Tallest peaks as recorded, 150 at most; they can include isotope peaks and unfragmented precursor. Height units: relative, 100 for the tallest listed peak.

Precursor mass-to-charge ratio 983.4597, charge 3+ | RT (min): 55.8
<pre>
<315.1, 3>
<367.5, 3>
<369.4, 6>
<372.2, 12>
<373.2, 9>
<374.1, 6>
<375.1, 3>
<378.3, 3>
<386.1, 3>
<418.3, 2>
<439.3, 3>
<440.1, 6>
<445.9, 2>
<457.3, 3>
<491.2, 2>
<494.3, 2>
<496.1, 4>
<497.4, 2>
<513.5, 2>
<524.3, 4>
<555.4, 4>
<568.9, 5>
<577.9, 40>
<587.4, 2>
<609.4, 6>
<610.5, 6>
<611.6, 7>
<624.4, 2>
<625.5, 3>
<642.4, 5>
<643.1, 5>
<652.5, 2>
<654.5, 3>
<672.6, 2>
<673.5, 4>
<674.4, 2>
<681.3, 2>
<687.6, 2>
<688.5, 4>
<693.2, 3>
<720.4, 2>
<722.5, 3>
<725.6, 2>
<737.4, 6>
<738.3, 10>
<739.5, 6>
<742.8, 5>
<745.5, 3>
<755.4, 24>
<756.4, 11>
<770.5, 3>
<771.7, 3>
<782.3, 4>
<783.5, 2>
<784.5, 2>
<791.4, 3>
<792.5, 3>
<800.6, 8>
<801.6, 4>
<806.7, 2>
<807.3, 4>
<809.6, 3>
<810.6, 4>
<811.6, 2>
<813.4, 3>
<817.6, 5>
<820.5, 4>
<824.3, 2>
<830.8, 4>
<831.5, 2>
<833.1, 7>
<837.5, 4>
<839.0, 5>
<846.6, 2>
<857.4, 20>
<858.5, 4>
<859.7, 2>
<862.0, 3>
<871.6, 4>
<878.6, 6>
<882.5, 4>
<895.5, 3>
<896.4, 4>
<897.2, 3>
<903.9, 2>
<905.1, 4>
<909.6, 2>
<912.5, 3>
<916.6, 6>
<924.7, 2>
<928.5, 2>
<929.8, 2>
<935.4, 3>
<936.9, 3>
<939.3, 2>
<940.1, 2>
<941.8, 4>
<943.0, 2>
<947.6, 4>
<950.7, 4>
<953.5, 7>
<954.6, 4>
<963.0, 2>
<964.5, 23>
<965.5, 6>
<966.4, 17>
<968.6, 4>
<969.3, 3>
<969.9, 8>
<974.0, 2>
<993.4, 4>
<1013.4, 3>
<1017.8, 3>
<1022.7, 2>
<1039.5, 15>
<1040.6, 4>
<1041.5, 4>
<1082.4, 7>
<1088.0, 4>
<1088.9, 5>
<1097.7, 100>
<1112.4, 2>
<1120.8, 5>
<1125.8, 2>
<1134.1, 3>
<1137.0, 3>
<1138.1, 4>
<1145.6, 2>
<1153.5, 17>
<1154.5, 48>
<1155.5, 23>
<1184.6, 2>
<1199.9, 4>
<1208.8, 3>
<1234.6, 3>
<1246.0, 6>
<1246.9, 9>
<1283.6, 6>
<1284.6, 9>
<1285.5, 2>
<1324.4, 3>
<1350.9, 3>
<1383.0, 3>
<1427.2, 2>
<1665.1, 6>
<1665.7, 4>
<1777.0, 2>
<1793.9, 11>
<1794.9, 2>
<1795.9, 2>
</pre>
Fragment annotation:
m/z 800.6: y8
m/z 857.4: y9 +G
m/z 1154.5: y12 +PAE
m/z 577.9: y12^2
m/z 1283.6: y13 +E
m/z 969.9: y20^2
m/z 1153.5: y24^2
m/z 386.1: b3 +QEQ
m/z 457.3: b4 +A
m/z 755.4: b7 +GQL
m/z 953.5: b9 +PT
m/z 1793.9: b18
m/z 738.3: b7-NH3
m/z 993.4: b10-NH3
m/z 801.6: y8+i
m/z 858.5: y9+i
m/z 954.6: b9+i
m/z 1155.5: y12+i
m/z 1794.9: b18+i
Proposed peptide: QEQAGQLPTGGGPSQEVEPAEGPEEAAAGR isolated at M+1 - probable
Molecular formula: C121H191N37O49
Share of listed intensity explained: 28%
Bonds covered: 10 of 29
Neutral mass: 2947.357 Da (M+1 peak)

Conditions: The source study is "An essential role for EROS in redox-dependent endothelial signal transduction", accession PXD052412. The sample derives from Homo sapiens. Experimental condition: strain: HUVEC; material: cells. Cleaved with trypsin. Instrument: LTQ Orbitrap Elite, CID. The fragment scans are low resolution (about ±0.5 m/z).